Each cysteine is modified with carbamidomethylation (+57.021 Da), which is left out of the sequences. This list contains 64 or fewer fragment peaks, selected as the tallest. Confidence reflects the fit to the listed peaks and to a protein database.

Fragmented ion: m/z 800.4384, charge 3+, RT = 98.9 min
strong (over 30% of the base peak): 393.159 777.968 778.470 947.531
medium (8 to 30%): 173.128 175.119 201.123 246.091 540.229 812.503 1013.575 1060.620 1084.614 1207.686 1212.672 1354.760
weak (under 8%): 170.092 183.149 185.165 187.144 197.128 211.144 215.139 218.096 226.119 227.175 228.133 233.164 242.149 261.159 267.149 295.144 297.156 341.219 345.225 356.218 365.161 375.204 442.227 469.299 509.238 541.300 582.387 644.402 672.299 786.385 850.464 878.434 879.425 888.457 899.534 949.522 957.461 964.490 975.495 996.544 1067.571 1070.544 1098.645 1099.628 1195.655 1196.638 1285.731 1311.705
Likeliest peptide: SIDN[Deamidated]GIFVQLVQANSPASLVGLR - 85%; or anything else - 15%
Mods: deamidation on N4 | Molecular formula: C106H175N29O34 | Calculated monoisotopic mass: 2398.2856 Da | Precursor mass error: +3.2 ppm | Intensity explained: 20% | Source protein: Syntenin-1 (SDCBP, O00560) | Residues: 131-153 | Protein's organism: Homo sapiens | Residues whose order the peaks leave open: S1-I2, D3-V11, P16-V20, G21-L22
Peak assignments: 812.503 -> y8 | 173.128 -> a2 | 175.119 -> y1 | 1212.672 -> y12 | 1013.575 -> y10 | 1084.614 -> y11 | 201.123 -> b2 | 899.534 -> y9 | 1195.655 -> y12-NH3 | 375.204 -> internal-FVQ | 957.461 -> b9-H2O | 345.225 -> y3 | 996.544 -> y10-NH3 | 341.219 -> internal-VQL | 1070.544 -> b10-H2O

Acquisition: Sampled organism(s): Homo sapiens. Experimental condition: material: cells; extract: anti-Flag immunoprecipitation. The digesting enzyme was trypsin. The mass spectrometer used was Q Exactive HF, with HCD as the fragmentation method.